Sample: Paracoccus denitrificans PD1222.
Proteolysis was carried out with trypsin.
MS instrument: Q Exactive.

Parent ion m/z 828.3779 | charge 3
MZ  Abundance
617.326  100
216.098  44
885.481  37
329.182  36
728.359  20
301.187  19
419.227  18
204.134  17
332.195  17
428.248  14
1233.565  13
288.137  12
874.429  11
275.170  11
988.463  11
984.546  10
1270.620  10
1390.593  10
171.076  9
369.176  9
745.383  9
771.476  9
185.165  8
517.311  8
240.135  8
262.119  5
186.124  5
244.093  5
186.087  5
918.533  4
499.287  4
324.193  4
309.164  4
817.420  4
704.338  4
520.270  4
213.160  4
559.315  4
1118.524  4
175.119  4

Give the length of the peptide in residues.
Its length is 25 residues.

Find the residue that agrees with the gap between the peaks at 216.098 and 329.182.
The peaks are 113.084 apart, matching leucine or isoleucine (L/I) with residue mass 113.084.

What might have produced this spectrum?
  SGALVANFDFAGTDENEQPTSGAGK	90%

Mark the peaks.
- 204.134: y2
- 275.170: y3
- 332.195: y4
- 419.227: y5
- 520.270: y6
- 617.326: y7
- 309.164: y7++
- 745.383: y8
- 874.429: y9
- 988.463: y10
- 1390.593: y14
- 216.098: b3
- 329.182: b4
- 428.248: b5
- 499.287: b6
- 186.124: y2-H2O
- 728.359: y8-NH3
- 301.187: a4
- 185.165: int(LV-CO)
- 186.087: int(AN)
- 213.160: int(LV)
- 244.093: int(EN)
- 262.119: int(NF)

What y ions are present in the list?
y2, y3, y4, y5, y6, y7, y8, y9, y10 and y14.

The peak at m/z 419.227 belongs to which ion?
mz=419.227; ion=y5; description=the last 5 residues (SGAGK), charge 1+

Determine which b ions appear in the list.
b3, b4, b5 and b6.

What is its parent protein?
DUF2125 domain-containing protein (Pden_2686, A1B5H9), residues 246 to 270.